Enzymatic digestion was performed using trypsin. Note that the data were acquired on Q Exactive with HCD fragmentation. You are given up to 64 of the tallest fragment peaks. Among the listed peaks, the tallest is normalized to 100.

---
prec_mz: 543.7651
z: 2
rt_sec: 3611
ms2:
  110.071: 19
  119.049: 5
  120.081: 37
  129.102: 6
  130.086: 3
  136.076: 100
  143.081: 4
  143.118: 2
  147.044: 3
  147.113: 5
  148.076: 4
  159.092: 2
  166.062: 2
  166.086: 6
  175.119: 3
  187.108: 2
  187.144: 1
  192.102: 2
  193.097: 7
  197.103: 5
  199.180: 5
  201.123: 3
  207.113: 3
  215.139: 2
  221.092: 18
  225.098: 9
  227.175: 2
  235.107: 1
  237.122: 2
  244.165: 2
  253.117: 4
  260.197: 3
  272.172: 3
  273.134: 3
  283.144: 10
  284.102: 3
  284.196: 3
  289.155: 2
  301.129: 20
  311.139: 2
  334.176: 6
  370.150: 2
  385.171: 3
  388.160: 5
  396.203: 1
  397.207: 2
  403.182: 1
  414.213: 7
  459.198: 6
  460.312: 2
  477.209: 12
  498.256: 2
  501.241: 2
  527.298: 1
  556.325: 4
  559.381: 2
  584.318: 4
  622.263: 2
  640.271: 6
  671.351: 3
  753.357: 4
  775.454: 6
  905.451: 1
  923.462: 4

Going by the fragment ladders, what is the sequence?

The precursor's neutral mass is 1085.516 Da, given m/z 543.7651 and charge 2+.

y series (read from the C-terminus; start 19.018, water plus a proton):
y1 166.086: +147.068 = F
y2 253.117: +87.031 = S
y4 477.209: +224.092 = a gap that could be H + S
y5 640.271: +163.062 = Y
y6 753.357: +113.086 = L/I
y8 923.462: +170.105 = a gap that could be A + V, or G + L/I
Spacing between the final y ion and MH+: 163.06 = Y

b fragments, read from the N-terminus, starting with one proton (1.007):
b2 221.092: +220.085 = a gap that could be G + Y
b3 334.176: +113.084 = L/I

From b 221.092, y 923.462 and the neutral mass: 57.02 = G

So far the sequence reads YGLLY{224.092}SF, with masses in place of the unread parts. Each L may be isoleucine.

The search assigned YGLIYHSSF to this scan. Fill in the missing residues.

224.092 = HS (calculated 224.091)
The peptide's calculated mass is 1085.518 Da.

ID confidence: 0.99
Fragment assignments: [(110.071, "Imm-H"), (120.081, "Imm-F"), (136.076, "Imm-Y"), (148.076, "y1-H2O"), (166.086, "y1"), (193.097, "a2"), (197.103, "internal-HS-CO"), (199.180, "internal-LI-CO"), (221.092, "b2"), (225.098, "internal-HS"), (227.175, "internal-LI"), (235.107, "y2-H2O"), (253.117, "y2"), (273.134, "internal-YH-CO"), (284.196, "internal-GLI"), (301.129, "internal-YH"), (334.176, "b3"), (370.150, "internal-YHS-H2O"), (388.160, "internal-YHS"), (414.213, "internal-IYH"), (459.198, "y4-H2O"), (477.209, "y4"), (501.241, "internal-IYHS"), (527.298, "internal-LIYH"), (622.263, "y5-H2O"), (640.271, "y5"), (753.357, "y6"), (905.451, "y8-H2O"), (923.462, "y8")]